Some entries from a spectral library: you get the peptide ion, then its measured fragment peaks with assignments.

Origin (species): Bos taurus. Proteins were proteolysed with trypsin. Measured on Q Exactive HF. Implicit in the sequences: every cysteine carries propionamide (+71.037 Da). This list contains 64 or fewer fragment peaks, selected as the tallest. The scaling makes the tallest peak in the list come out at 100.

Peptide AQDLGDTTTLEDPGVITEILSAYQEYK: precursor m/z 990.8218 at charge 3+
212.960 17
212.980 16
254.151 19 internal-PGV
270.108 14 internal-DPG
303.560 14
310.176 21 y2
315.130 27 b3
344.181 17 internal-TLE
367.234 13 internal-PGVI
401.618 11
439.216 11 y3
624.347 10
707.822 11
712.347 11
730.339 39 y5
757.348 15
801.378 32 y6
802.370 18 b8
887.480 11
888.409 100 y7
998.483 13 b10-H2O
1001.494 60 y8
1114.575 38 y9
1145.512 15 b11
1243.611 21 y10
1260.550 18 b12
1261.563 20 b12 isotope
1344.652 31 y11
P(correct): 0.99